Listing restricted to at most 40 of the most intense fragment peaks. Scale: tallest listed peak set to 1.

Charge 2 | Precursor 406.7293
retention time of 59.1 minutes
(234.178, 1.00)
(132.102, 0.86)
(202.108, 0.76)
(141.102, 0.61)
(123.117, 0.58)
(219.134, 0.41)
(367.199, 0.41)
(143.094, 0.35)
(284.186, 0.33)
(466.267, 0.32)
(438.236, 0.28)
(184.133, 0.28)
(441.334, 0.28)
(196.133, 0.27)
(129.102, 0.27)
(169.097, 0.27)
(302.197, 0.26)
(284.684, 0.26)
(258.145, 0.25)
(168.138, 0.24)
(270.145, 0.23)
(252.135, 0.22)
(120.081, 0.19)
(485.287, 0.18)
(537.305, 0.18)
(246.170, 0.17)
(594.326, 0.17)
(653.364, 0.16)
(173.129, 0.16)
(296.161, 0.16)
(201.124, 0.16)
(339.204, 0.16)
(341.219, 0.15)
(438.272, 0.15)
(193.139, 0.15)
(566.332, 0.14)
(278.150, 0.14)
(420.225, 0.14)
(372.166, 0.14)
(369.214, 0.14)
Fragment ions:
y(1)	132.102
y(2)	219.134
b(2)	169.097
b(4)	367.199
b(5)	438.236
b(6)	537.305
b(7)	594.326
y(2)-H2O	201.124
y(3)-H2O	258.145
b(5)-H2O	420.225
a(2)	141.102
a(4)	339.204
a(7)	566.332
internal-PTA-H2O	252.135
internal-PTA	270.145
internal-PPT-H2O	278.150
internal-PPT	296.161
internal-PTAV	369.214
internal-PPTAV	466.267
Peptide matches:
#1 APPTAVGSL (confidence 99%)
Formula: C36H61N9O12
Calculated mass: 811.4440 Da
Mass error: +0.1 ppm
Intensity explained: 45%
Backbone bonds with an ion: 6 of 8
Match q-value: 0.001
Protein: Myc-associated zinc finger protein (MAZ, P56270)
Protein positions: 451-459
Order taken from the database: A1-P2, P3-T4

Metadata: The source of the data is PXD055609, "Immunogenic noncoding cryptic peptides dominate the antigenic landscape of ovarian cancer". Derived from Homo sapiens. The study asks whether HLA class I presents immunogenic cryptic peptides from noncoding genomic regions in ovarian cancer. HLA-I immunopeptidomics combined with RNA sequencing was applied to five metastatic ovarian tumors, and prioritized cryptic peptides were tested for stimulation of autologous CD8+ T cells. No protease was added before measurement. The measurements used Orbitrap Eclipse as the mass spectrometer and HCD for fragmentation.